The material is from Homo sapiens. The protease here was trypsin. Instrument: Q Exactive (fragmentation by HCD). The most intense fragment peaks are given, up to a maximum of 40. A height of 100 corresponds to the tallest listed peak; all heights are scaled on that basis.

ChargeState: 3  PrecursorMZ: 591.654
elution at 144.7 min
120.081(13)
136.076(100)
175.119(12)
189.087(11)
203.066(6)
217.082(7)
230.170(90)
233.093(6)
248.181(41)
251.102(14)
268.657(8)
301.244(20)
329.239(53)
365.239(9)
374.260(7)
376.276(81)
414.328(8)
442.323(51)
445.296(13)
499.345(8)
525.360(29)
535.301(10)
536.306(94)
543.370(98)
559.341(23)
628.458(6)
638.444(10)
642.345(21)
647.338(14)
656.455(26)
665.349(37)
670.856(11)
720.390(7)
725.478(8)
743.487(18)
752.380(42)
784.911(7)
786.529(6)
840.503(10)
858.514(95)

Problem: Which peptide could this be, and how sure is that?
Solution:
* [+229.1629]-VITISDYSEC[+57.0215]K[+229.1629] | 99%

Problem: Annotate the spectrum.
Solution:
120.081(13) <none>
136.076(100) <immonium Y>
175.119(12) <none>
189.087(11) <int. SE-28>
203.066(6) <int. SD>
217.082(7) <int. SE>
230.170(90) <cleaved tag>
233.093(6) <int. YS-18>
248.181(41) <none>
251.102(14) <int. YS>
268.657(8) <y2^2>
301.244(20) <a1>
329.239(53) <b1>
365.239(9) <none>
374.260(7) <none>
376.276(81) <y1>
414.328(8) <a2>
442.323(51) <b2>
445.296(13) <none>
499.345(8) <none>
525.360(29) <b3-18>
535.301(10) <none>
536.306(94) <y2>
543.370(98) <b3>
559.341(23) <none>
628.458(6) <a4>
638.444(10) <b4-18>
642.345(21) <none>
647.338(14) <y3-18>
656.455(26) <b4>
665.349(37) <y3>
670.856(11) <none>
720.390(7) <none>
725.478(8) <b5-18>
743.487(18) <b5>
752.380(42) <y4>
784.911(7) <none>
786.529(6) <none>
840.503(10) <b6-18>
858.514(95) <b6>

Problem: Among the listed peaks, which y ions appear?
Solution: y1, y2, y3 and y4.

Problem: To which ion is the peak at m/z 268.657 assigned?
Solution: Assignment for m/z 268.657: y2^2, i.e. the last 2 residues (CK), charge 2+.